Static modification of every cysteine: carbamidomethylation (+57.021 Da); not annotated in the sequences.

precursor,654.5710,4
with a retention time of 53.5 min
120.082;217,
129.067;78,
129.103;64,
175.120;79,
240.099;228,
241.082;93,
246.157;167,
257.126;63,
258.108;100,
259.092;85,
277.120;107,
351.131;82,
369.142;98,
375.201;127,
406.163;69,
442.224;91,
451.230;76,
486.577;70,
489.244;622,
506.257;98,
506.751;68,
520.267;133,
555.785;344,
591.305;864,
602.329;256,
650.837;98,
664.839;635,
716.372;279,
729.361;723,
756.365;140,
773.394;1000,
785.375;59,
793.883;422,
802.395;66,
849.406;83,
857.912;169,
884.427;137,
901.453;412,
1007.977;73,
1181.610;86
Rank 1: KPMVHM[Oxidation]LWAAFEEQQGNINEAR (confidence 55%); else KPM[Oxidation]VHMLWAAFEEQQGNINEAR (confidence 45%)
Species: Homo sapiens
Ion assignments under the best match: 175.120 (y1); 246.157 (y2); 375.201 (y3); 489.244 (y4); 602.329 (y5); 716.372 (y6); 773.394 (y7); 901.453 (y8); 451.230 (y8++); 520.267 (b8++); 555.785 (b9++); 1181.610 (b10); 591.305 (b10++); 664.839 (b11++); 729.361 (b12++); 486.577 (b12+++); 793.883 (b13++); 857.912 (b14++); 756.365 (y7-NH3); 884.427 (y8-NH3); 442.224 (y8-H2O++); 506.257 (y9-H2O++); 506.751 (y9-NH3++); 785.375 (b13-NH3++); 849.406 (b14-NH3++); 240.099 (internal EQ-H2O); 241.082 (internal EE-H2O); 257.126 (internal QQ); 258.108 (internal EQ); 259.092 (internal EE); 277.120 (internal FE); 406.163 (internal FEE); 120.082 (imm. F)

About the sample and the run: Sample species: Homo sapiens. Proteins were digested with trypsin. Fragmentation technique: HCD.